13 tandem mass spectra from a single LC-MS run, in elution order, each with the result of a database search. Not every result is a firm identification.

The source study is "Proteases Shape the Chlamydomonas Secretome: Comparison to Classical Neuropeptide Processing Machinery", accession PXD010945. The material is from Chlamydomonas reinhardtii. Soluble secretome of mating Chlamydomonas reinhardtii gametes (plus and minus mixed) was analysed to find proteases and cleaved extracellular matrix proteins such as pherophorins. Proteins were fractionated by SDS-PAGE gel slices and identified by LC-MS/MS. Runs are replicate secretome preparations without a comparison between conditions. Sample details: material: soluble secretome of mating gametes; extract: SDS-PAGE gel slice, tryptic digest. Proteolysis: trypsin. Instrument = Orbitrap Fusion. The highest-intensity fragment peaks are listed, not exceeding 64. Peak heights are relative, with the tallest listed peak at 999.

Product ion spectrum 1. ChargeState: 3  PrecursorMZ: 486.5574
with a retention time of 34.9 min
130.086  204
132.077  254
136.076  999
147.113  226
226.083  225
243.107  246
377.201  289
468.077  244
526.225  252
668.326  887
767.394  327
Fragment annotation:
- y1, 147.113
- y3, 377.201
- y5, 668.326
- y6, 767.394
- b2, 243.107
- y1-NH3, 130.086
- b2-NH3, 226.083
- b5-H2O, 526.225
- immonium Y, 136.076
Sequence: NQAETM(+15.99)VYQTEK
Probability correct: 90%
Runners-up: nothing close
Mods: oxidation on M6
Monoisotopic mass: 1456.6504 Da
Error: -0.0 ppm

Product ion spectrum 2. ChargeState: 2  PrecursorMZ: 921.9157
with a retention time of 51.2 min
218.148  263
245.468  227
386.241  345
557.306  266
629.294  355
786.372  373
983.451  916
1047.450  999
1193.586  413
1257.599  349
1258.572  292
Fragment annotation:
- y2, 218.148
- y4, 386.241
- y6, 557.306
- y9, 786.372
- y12, 1047.450
- y14, 1257.599
- y14^2, 629.294
- y12-CH4SO, 983.451
- y14-CH4SO, 1193.586
Sequence: LDQDNPIGGM(+15.99)GGDGNPAAK
Probability correct: 90%
Runners-up: nothing close
Mods: oxidation on M10
Monoisotopic mass: 1841.8214 Da
Error: -2.5 ppm

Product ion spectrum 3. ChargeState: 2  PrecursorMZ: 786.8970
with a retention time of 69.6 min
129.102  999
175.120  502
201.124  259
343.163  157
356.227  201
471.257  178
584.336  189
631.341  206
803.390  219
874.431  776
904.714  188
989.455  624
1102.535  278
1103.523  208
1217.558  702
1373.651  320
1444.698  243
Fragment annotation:
- y1, 175.120
- y5, 631.341
- y7, 803.390
- y8, 874.431
- y9, 989.455
- y10, 1102.535
- y11, 1217.558
- y13, 1373.651
- y14, 1444.698
- b4, 356.227
- b5, 471.257
- b6, 584.336
- AGVD internal, 343.163
Sequence: KAGVDIDAGDELVDR
Probability correct: 99%
Runners-up: nothing close
Mods: none
Monoisotopic mass: 1571.7791 Da
Error: +0.2 ppm

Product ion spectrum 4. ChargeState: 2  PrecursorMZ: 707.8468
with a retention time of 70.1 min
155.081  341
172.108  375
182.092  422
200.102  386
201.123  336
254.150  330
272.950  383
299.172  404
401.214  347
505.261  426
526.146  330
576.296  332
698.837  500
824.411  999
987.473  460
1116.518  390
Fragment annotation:
- y5, 505.261
- y6, 576.296
- y8, 824.411
- y9, 987.473
- y10, 1116.518
- b2, 200.102
- b3, 299.172
- b2-H2O, 182.092
- a2, 172.108
- precursor-H2O^2, 698.837
Sequence: QAVEYTFASAAEK
Probability correct: 99%
Runners-up: nothing close
Mods: none
Monoisotopic mass: 1413.6776 Da
Error: +1.0 ppm

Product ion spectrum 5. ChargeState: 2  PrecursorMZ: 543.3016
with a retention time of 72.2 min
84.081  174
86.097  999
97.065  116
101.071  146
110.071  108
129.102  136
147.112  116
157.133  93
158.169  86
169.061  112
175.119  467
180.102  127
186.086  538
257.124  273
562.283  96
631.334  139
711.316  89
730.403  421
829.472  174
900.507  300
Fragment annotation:
- y1, 175.119
- y5, 631.334
- y6, 730.403
- y7, 829.472
- y8, 900.507
- b2, 186.086
- b3, 257.124
- b2-NH3, 169.061
- immonium L/I, 86.097
- immonium Q, 101.071
Sequence: GQAVVLDIDR
Probability correct: 99%
Runners-up: nothing close
Mods: none
Monoisotopic mass: 1084.5877 Da
Error: +0.9 ppm

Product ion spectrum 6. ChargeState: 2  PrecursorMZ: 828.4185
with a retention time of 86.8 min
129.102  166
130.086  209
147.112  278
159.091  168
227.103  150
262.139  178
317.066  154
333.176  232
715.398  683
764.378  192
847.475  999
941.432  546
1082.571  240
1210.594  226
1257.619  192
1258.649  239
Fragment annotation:
- y1, 147.112
- y2, 262.139
- y3, 333.176
- y7, 715.398
- y14^2, 764.378
- b8, 941.432
- b11, 1210.594
- y1-H2O, 129.102
- y1-NH3, 130.086
- PE internal, 227.103
- immonium W, 159.091
Sequence: KPEGWDDIPATIADK
Probability correct: 90%
Runners-up: nothing close
Mods: none
Monoisotopic mass: 1654.8203 Da
Error: +1.3 ppm

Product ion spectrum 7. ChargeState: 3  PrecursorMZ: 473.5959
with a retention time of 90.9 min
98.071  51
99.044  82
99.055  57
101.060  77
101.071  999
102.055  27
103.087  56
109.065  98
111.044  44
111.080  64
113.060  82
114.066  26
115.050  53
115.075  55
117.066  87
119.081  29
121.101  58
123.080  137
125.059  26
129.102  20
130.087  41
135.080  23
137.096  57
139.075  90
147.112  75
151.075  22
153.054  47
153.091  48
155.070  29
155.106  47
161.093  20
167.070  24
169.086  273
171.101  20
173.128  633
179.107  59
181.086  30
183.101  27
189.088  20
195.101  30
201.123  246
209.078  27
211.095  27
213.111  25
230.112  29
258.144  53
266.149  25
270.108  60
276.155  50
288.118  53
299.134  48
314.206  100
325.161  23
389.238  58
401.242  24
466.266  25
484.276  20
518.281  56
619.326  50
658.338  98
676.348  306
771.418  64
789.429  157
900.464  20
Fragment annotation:
- y1, 147.112
- y2, 276.155
- y3, 389.238
- y4, 518.281
- y5, 619.326
- y6, 676.348
- y7, 789.429
- b2, 201.123
- b3, 314.206
- b4, 401.242
- y1-H2O, 129.102
- y1-NH3, 130.087
- y2-H2O, 258.144
- y6-H2O, 658.338
- y7-H2O, 771.418
- y8-NH3, 900.464
- b5-H2O, 484.276
- a2, 173.128
- GTE-H2O internal, 270.108
- GTE internal, 288.118
- immonium Q, 101.071
- immonium E, 102.055
Sequence: SIISTQLGTELEK
Probability correct: 99%
Runners-up: nothing close
Mods: none
Monoisotopic mass: 1417.7664 Da
Error: -0.4 ppm

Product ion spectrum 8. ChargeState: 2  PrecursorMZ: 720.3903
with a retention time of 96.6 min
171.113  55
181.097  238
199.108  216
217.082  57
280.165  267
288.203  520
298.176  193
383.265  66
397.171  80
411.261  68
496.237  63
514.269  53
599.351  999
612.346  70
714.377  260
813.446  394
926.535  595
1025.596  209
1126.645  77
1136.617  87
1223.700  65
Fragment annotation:
- y2, 288.203
- y5, 599.351
- y6, 714.377
- y7, 813.446
- y8, 926.535
- y9, 1025.596
- y10, 1126.645
- y11, 1223.700
- b2, 217.082
- b4-H2O, 397.171
- b5-H2O, 496.237
- PT-CO internal, 171.113
- PT-H2O internal, 181.097
- PT internal, 199.108
- PTV-H2O internal, 280.165
- PTV internal, 298.176
- PTVI internal, 411.261
Sequence: SEPTVIVDPVDLR
Probability correct: 99%
Runners-up: nothing close
Mods: none
Monoisotopic mass: 1438.7668 Da
Error: -0.5 ppm

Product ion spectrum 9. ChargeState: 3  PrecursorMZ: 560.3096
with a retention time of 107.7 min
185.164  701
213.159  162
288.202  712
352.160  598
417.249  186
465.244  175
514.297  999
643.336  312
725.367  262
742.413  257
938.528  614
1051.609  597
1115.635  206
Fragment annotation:
- y2, 288.202
- y3, 417.249
- y4, 514.297
- y5, 643.336
- y6, 742.413
- y9, 1115.635
- b2, 213.159
- y8-CH4SO, 938.528
- y9-CH4SO, 1051.609
- y12-NH3^2, 725.367
- a2, 185.164
- DVH internal, 352.160
- LDVH internal, 465.244
Sequence: VLDVHLM(+15.99)IVEPELR
Probability correct: 99%
Runners-up: nothing close
Mods: oxidation on M7
Monoisotopic mass: 1677.9124 Da
Error: -3.2 ppm

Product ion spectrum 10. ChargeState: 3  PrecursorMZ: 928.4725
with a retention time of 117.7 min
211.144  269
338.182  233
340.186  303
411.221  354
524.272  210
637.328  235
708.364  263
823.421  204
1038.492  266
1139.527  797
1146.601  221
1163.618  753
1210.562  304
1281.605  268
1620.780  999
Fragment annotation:
- y2, 338.182
- y5, 637.328
- y6, 708.364
- y9, 1038.492
- y10, 1139.527
- y11, 1210.562
- y12, 1281.605
- y15, 1620.780
- b10, 1163.618
- b9-NH3^2, 524.272
- b10-NH3, 1146.601
- PL internal, 211.144
- PLE internal, 340.186
- PLEA internal, 411.221
Sequence: QPHSLLM(+15.99)LQVPLEAATNSEAVAEYR
Probability correct: 90%
Runners-up: nothing close
Mods: oxidation on M7
Monoisotopic mass: 2782.3960 Da
Error: -0.1 ppm

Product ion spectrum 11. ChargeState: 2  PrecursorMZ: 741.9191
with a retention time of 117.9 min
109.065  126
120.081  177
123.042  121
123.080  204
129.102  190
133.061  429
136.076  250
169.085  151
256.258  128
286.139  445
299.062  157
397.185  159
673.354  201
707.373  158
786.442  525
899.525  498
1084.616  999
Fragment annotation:
- y5, 673.354
- y6, 786.442
- y7, 899.525
- y9, 1084.616
- b3, 286.139
Sequence: GDLIGQILLQQER
Probability correct: 90%
Runners-up: nothing close
Mods: none
Monoisotopic mass: 1481.8202 Da
Error: +2.3 ppm

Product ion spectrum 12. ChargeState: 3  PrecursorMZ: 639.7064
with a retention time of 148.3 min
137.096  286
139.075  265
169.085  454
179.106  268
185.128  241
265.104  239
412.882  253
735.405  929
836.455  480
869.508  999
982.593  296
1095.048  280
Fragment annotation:
- y7, 735.405
- y8, 836.455
- b8, 869.508
- b9, 982.593
- IA internal, 185.128
Sequence: KSLLQDIAIVTGAEFIAK
Probability correct: 60%
Runners-up: something else, probability 40%

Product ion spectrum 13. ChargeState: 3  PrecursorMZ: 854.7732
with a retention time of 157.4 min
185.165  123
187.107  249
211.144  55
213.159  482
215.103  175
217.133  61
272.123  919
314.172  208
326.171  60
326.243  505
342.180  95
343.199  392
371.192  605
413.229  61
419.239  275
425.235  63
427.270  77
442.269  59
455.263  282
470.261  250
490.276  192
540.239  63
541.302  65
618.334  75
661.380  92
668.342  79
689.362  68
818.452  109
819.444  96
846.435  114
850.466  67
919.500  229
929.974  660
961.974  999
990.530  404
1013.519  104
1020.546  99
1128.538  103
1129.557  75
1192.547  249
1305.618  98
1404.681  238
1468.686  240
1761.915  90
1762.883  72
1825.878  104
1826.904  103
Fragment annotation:
- y5, 668.342
- y9, 1192.547
- y10, 1305.618
- y11, 1468.686
- y14, 1825.878
- y15^2, 961.974
- b3, 272.123
- b4, 371.192
- b5, 470.261
- y8-CH4SO, 1013.519
- y9-CH4SO, 1128.538
- y11-CH4SO, 1404.681
- y15-CH4SO^2, 929.974
- a4, 343.199
- VDV internal, 314.172
- PPF internal, 342.180
- PPFI internal, 455.263
Sequence: GVDVVVAPPFIYIDYVM(+15.99)QHLDR
Probability correct: 90%
Runners-up: nothing close
Mods: oxidation on M17
Monoisotopic mass: 2561.2988 Da
Error: -0.4 ppm